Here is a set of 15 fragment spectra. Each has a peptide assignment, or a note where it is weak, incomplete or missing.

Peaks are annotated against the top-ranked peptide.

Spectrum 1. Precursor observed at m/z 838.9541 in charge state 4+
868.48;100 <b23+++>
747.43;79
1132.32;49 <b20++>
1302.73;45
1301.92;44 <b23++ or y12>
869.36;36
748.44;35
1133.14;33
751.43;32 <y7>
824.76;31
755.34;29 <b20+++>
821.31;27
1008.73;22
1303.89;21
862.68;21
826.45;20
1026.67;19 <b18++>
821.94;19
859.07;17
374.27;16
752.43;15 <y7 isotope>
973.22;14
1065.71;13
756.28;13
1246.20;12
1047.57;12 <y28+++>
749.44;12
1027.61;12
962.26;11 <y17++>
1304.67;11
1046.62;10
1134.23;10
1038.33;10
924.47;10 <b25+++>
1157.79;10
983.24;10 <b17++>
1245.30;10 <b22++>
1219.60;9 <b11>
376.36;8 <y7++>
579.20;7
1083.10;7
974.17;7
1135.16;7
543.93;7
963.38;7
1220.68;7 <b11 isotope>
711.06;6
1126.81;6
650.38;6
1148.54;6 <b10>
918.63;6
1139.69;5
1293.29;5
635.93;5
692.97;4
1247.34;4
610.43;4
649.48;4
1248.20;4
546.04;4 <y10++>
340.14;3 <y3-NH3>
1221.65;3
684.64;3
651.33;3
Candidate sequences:
* VLLSLEHGLWAPNLHFHSPNPEIPALLDGR[Label:13C(6)15N(4)]: 0.70

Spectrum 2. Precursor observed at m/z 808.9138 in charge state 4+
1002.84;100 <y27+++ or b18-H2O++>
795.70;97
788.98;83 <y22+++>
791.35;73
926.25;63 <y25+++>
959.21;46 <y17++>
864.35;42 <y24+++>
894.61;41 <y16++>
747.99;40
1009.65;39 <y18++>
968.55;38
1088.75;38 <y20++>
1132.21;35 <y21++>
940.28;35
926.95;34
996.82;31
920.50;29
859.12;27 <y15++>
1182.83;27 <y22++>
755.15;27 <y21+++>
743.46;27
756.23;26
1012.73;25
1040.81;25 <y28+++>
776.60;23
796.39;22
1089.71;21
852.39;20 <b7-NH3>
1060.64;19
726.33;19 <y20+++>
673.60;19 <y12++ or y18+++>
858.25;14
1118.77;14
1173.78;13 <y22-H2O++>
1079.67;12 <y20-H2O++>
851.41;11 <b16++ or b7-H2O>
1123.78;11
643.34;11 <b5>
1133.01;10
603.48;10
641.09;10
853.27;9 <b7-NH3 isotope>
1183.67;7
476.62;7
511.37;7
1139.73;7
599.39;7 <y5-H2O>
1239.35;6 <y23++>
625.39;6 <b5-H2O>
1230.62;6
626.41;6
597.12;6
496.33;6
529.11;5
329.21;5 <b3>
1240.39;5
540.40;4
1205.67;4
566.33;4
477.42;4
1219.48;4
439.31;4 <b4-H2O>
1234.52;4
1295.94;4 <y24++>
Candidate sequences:
* INTQWLLTSGTTEANAWK[Label:13C(6)]STLVGHDTFTK[Label:13C(6)]: 0.90
Molecular formula: C132[13C]12H222N38O46; Protein: Streptavidin (P22629); Order taken from the database: N2-T3, G10-T11, N15-K29

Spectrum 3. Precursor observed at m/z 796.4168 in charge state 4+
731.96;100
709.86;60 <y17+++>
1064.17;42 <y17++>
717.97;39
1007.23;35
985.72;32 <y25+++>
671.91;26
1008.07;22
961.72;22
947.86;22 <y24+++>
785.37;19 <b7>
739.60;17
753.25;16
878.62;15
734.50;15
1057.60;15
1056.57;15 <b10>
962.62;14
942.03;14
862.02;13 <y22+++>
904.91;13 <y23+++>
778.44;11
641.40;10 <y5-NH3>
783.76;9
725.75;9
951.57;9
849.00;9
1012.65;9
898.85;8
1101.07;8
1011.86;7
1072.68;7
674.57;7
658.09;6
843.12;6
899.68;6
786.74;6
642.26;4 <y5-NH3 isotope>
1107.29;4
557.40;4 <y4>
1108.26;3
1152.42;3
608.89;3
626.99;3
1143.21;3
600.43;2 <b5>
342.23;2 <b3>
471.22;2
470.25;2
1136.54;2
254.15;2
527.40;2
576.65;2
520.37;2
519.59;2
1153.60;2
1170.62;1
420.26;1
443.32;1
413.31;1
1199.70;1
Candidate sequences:
* DLLEEGKATVPC[Carbamidomethyl]LAEK[GG]LTSELITHIC[Carbamidomethyl]K: 0.45
* DLLEEGK[GG]ATVPC[Carbamidomethyl]LAEKLTSELITHIC[Carbamidomethyl]K: 0.30

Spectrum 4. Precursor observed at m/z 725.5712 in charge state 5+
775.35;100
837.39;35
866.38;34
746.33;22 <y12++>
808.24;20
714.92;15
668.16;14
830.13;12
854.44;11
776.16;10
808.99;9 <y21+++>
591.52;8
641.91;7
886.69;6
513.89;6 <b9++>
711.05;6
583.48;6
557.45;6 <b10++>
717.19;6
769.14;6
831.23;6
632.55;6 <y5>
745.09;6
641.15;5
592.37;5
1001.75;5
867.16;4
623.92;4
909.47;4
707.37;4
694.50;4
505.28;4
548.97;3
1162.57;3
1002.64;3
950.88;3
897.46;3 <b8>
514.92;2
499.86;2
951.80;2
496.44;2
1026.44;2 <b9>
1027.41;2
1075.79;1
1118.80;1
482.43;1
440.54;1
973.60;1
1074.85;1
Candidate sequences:
* LNSHFPSNESSVSSFTEIGIHLNAYFLETSK[Label:13C(6)]R[Label:13C(6)]: 0.90
Molecular formula: C149[13C]12H243N43O52; Protein: Interferon-induced GTP-binding protein Mx2 (MX2, P20592); Order taken from the database: L1-N8, V12-I20, H21-L27, E28-R32

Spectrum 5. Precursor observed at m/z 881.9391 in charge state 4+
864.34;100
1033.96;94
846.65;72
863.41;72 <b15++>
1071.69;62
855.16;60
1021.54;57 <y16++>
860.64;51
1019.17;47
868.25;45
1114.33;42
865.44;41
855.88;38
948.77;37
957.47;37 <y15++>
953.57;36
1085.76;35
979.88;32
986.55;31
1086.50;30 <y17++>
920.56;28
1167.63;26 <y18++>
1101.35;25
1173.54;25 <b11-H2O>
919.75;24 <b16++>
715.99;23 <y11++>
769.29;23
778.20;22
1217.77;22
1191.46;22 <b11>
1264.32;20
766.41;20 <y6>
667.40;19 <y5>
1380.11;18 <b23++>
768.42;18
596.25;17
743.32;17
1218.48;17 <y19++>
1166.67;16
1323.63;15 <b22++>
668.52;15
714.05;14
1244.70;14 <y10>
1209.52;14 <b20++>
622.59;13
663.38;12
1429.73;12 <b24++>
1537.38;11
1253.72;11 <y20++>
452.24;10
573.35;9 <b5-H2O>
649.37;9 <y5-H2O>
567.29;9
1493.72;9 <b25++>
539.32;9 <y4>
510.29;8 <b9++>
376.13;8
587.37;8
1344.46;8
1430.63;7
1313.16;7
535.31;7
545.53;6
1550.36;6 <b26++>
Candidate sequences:
* LSTC[Carbamidomethyl]EAEDIATYEQNLQQWHLDLVQLIQR[Label:13C(6)15N(4)]: 0.99
Molecular formula: C147[13C]6H240N38[15N]4O51S; Protein: Small ribosomal subunit protein mS27 (MRPS27, Q92552); Order taken from the database: L1-I9, L21-D22, I27-R29

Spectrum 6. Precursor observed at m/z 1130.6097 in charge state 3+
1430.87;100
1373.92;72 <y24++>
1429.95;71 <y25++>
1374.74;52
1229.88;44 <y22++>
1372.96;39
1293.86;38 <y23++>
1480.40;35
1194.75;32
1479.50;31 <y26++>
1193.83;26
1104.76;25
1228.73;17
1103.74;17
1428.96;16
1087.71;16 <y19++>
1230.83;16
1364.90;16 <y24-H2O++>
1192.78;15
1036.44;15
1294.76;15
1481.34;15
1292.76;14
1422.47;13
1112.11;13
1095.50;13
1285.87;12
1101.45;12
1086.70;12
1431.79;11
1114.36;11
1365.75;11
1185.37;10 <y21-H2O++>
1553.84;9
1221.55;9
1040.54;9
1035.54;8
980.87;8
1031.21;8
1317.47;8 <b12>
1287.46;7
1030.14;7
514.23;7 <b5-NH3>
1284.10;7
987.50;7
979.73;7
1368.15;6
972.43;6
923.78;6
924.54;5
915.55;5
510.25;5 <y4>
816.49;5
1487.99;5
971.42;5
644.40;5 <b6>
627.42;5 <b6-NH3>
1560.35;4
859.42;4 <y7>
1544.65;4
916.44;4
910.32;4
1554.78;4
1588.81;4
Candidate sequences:
* GNLFVLC[Carbamidomethyl]QAVNTLLSLEESSELLHLVPVER[Label:13C(6)15N(4)]: 0.90
Molecular formula: C144[13C]6H247N35[15N]4O47S; Protein: Small subunit processome component 20 homolog (UTP20, O75691); Order taken from the database: G1-F4, A9-N11, L13-L23, H24-V26, P27-R30

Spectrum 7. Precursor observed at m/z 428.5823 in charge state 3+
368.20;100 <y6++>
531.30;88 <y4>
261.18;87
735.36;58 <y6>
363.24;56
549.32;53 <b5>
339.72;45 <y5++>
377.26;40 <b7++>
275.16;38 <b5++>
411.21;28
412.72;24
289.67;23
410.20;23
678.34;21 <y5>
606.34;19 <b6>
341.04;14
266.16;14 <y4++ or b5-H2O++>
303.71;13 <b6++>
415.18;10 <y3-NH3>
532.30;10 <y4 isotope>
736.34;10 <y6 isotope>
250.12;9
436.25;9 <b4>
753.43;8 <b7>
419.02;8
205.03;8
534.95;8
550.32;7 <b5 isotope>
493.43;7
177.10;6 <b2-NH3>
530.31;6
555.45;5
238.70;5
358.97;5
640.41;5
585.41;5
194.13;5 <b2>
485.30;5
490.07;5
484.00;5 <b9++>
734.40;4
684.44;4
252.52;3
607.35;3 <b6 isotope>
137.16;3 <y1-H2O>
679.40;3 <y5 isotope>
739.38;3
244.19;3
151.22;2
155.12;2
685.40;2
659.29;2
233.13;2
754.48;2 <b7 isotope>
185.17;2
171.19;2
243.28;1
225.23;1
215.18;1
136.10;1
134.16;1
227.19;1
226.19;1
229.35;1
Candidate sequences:
* GK[Label:13C(6)15N(2)]ELLGFVNYK[Label:13C(6)15N(2)]: 0.99
Molecular formula: C48[13C]12H94N10[15N]4O16; Protein: Interferon-induced GTP-binding protein Mx2 (MX2, P20592); Order taken from the database: G1-K2, E3-L4, V8-N9, Y10-K11

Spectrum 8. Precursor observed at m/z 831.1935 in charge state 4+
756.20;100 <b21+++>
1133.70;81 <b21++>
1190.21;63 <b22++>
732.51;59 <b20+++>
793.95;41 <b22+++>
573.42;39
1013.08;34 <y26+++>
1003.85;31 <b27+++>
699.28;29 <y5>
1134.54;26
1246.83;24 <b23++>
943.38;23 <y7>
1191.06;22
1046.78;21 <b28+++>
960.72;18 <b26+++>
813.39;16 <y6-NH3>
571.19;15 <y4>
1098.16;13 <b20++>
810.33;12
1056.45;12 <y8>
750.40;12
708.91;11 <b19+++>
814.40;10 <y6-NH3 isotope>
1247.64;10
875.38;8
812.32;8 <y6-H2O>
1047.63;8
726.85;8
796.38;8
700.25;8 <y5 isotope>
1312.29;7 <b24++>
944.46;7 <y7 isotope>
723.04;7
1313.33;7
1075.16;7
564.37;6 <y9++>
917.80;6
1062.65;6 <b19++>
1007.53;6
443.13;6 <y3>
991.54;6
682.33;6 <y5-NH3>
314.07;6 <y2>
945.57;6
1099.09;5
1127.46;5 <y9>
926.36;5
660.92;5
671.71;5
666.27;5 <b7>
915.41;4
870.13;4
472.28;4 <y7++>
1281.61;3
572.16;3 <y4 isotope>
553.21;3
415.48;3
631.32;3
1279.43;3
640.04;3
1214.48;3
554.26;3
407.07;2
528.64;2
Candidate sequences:
* VGEPVALSEEER[Label:13C(6)15N(4)]LK[Label:13C(6)15N(2)]LAQQQAALLMQQEER[Label:13C(6)15N(4)]: 0.99
Molecular formula: C122[13C]18H237N31[15N]10O48S; Protein: Splicing factor 3B subunit 2 (SF3B2, Q13435); Order taken from the database: V1-E3, P4-L7, S8-Q19

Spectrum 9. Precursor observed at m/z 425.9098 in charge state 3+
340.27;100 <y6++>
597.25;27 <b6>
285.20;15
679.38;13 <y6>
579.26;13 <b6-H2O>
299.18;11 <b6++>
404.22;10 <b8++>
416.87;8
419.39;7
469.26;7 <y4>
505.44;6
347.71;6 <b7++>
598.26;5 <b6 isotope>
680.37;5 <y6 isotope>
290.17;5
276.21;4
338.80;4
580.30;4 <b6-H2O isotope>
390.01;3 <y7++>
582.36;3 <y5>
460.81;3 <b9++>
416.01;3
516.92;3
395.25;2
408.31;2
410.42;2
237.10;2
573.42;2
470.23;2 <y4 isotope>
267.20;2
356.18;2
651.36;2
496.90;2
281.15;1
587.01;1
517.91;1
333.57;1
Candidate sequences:
* SVHSSVPLLNSK[Label:13C(6)15N(2)]: 0.99
Molecular formula: C49[13C]6H94N14[15N]2O18; Protein: Acetyl-CoA carboxylase 1 (ACACA, Q13085); Order taken from the database: S1-S5, N10-K12

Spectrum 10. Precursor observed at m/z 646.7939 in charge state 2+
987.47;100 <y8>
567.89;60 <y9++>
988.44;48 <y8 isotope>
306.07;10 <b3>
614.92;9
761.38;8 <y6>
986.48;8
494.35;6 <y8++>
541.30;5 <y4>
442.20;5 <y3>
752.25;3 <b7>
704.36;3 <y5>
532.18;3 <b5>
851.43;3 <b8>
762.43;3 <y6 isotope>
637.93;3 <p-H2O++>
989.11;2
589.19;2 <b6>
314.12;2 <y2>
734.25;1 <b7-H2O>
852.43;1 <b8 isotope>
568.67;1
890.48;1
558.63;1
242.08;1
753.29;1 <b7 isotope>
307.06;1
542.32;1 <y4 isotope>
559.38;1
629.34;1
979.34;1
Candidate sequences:
* SAM[Oxidation]PEGYVQER[Label:13C(6)15N(4)]: 0.99
Molecular formula: C47[13C]6H83N11[15N]4O20S; Protein: Green fluorescent protein (GFP, P42212); Order taken from the database: S1-A2, P4-E5, E10-R11

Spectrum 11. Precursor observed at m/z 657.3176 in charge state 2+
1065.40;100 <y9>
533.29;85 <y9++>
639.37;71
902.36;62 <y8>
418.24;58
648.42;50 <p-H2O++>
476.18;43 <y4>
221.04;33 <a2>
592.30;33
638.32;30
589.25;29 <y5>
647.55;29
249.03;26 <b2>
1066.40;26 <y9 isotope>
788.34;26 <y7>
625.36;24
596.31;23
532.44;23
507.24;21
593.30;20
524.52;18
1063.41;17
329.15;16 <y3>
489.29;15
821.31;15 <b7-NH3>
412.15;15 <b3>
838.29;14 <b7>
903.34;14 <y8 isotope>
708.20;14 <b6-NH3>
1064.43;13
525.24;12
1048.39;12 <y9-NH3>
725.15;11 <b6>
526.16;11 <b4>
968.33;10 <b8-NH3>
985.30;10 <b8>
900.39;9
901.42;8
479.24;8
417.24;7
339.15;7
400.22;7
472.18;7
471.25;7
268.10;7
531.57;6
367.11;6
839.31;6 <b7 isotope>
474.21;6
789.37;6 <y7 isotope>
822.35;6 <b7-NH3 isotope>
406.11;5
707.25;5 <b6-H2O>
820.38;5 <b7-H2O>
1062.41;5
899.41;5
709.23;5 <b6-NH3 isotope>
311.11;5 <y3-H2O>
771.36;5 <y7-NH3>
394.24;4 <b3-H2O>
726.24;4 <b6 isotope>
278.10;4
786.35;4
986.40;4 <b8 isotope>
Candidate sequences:
* TFYNQAIM[Oxidation]SSK[Label:13C(6)15N(2)]: 0.99
Molecular formula: C51[13C]6H88N12[15N]2O19S; Protein: Methylcrotonoyl-CoA carboxylase beta chain, mitochondrial (MCCC2, Q9HCC0); Order taken from the database: T1-F2, Q5-A6, S9-K11

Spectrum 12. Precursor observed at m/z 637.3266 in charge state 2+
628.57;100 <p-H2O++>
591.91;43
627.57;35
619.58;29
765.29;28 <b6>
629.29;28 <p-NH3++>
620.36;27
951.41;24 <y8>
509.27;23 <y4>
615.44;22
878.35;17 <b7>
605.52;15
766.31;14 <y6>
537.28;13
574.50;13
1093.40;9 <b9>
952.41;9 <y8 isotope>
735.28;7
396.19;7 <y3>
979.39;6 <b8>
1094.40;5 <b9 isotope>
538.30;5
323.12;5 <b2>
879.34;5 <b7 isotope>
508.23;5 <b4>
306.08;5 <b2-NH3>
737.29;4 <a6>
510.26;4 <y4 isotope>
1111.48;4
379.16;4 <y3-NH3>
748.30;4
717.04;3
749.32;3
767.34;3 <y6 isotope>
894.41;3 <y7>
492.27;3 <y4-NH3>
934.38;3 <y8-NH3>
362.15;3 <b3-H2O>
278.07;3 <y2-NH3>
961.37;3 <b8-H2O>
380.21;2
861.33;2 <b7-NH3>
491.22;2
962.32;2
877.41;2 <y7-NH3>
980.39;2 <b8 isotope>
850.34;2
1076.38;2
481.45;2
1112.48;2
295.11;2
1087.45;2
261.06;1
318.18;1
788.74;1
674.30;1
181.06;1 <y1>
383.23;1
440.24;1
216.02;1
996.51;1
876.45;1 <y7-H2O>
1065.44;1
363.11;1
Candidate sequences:
* C[Carbamidomethyl]R[Label:13C(6)]GQQEITNR[Label:13C(6)]: 0.99
Molecular formula: C36[13C]12H84N20O18S; Protein: Interferon-induced GTP-binding protein Mx2 (MX2, P20592); Order taken from the database: C1-R2, Q5-E6

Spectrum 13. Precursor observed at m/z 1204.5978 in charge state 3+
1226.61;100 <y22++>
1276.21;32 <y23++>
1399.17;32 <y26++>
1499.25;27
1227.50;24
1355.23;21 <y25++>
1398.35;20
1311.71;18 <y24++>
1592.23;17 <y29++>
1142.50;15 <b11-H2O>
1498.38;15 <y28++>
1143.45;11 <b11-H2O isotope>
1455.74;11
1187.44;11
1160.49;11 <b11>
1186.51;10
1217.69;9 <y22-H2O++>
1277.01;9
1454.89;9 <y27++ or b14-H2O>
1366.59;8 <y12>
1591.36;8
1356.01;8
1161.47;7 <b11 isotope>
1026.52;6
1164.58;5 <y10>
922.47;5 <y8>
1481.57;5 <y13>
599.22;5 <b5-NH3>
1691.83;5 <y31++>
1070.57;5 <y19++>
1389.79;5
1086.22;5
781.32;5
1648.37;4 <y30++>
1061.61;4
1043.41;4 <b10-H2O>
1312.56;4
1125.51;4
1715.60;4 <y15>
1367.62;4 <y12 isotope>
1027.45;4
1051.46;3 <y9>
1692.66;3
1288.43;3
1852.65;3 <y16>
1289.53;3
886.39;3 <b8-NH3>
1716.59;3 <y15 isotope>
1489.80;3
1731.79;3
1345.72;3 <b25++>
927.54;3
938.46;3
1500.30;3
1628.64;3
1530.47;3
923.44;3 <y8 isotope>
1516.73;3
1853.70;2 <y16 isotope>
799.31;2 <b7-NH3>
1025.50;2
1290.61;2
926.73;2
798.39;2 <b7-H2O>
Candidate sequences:
* QTSLWSLSSAVPSQSSIHSFDSDLESLC[Carbamidomethyl]NALLK[Label:2H(4)]: 0.99
Molecular formula: C156H243[2H]4N41O55S; Protein: Nuclear pore complex protein Nup214 (NUP214, P35658); Order taken from the database: Q1-T2, S6-L7, P12-Q14, S15-I17, S19-F20, S22-D23, S26-K33

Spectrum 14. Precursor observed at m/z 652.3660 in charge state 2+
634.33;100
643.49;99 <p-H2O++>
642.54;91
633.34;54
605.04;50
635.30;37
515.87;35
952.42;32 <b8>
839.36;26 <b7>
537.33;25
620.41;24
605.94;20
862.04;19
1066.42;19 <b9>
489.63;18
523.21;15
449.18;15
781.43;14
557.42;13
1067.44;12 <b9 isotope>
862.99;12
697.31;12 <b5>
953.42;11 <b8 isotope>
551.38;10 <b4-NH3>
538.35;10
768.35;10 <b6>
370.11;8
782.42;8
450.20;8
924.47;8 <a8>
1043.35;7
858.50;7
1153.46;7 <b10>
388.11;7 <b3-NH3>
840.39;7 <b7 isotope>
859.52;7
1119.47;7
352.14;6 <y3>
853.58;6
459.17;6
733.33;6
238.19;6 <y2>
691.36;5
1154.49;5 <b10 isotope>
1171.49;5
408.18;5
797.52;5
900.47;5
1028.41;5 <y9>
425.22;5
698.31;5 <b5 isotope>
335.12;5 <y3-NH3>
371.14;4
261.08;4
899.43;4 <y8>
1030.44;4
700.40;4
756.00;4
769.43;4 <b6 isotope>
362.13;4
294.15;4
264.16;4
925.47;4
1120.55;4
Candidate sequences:
* LR[Label:13C(6)]EYEAALNSK[Label:2H(4)]: 0.99
Molecular formula: C50[13C]6H88[2H]4N16O19; Protein: Lamin-B1 (LMNB1, P20700); Order taken from the database: L1-R2, Y4-E5

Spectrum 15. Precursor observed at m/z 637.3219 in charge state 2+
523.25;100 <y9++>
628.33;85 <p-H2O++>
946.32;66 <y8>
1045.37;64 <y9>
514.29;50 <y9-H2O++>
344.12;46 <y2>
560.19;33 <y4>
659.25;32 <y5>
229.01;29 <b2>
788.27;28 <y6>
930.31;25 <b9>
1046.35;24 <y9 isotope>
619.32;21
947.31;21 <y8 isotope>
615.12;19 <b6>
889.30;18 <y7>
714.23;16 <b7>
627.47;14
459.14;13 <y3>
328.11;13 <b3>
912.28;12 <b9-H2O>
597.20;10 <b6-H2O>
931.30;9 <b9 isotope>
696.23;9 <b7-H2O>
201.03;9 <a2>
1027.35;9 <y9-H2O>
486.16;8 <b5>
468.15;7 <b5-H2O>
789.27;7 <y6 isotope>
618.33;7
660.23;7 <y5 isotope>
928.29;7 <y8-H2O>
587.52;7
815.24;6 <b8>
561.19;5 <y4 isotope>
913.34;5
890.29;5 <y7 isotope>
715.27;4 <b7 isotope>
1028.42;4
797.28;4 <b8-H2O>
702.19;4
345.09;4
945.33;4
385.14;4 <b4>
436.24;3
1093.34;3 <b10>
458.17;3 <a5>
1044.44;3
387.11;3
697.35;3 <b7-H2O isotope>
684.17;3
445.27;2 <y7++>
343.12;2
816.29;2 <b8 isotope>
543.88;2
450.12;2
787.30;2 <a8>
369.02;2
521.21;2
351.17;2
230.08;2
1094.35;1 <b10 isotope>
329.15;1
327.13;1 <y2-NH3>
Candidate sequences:
* VEVGTEVTDYR[Label:13C(6)]: 0.99
Molecular formula: C48[13C]6H86N14O21; Protein: Acetyl-CoA carboxylase 1 (ACACA, Q13085); Order taken from the database: V1-E2

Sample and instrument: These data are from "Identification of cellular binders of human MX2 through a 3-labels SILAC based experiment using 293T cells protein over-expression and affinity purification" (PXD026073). The sample was obtained from Homo sapiens. The study searches for cellular proteins that bind the interferon-induced antiviral protein MX2 in human 293T cells. Tagged MX2, MX1, the MX2 R11-13A mutant, GFP or GFP fused to the MX2 amino-terminal domain, or empty vector were over-expressed in cells labelled by 3-plex SILAC, affinity purified, pooled and compared by binding protein ratios. Digest: trypsin. The instrument in this experiment was LTQ Orbitrap Velos. Fragment tolerance: 0.5 m/z.